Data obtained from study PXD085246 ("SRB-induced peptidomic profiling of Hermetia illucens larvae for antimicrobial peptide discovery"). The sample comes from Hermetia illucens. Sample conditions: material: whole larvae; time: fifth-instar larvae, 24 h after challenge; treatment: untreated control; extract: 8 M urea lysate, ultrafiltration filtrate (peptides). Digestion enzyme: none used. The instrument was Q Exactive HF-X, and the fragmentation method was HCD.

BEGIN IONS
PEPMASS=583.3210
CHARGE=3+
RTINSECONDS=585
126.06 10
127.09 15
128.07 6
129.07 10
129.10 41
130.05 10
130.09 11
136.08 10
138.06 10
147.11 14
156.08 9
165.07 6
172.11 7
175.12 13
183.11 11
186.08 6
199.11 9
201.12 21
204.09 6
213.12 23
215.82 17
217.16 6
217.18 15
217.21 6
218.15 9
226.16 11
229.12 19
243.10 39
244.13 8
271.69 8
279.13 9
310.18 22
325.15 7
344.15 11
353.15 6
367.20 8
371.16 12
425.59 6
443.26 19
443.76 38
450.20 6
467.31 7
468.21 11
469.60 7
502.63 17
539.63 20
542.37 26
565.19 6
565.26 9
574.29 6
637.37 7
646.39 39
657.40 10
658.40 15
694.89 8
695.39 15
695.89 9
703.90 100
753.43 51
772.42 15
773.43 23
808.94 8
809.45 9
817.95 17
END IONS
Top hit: (+42.01)-AEVDETQKKKRAFR
How sure: 90%
Mods: acetylation on the N-terminus | Formula: C75H126N24O24 | Monoisotopic mass: 1746.9377 Da | Cleavages seen: 6 of 13 | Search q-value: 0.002 | From protein: 40S ribosomal protein S15 (HERILL_LOCUS1329, A0A7R8YLZ1) | Precursor neutral mass: 1746.941 Da | Residues whose order the peaks leave open: E5-Q7, K8-F13
Ions assigned: y1 (175.12); b2 (243.10); int(EVD) (344.15); y7^2+ (467.31); y11^3+ (469.60); y12^3+ (502.63); y10-H2O^2+ (637.37); y10^2+ (646.39); y11-H2O^2+ (694.89); y11^2+ (703.90); y12^2+ (753.43); y13^2+ (817.95)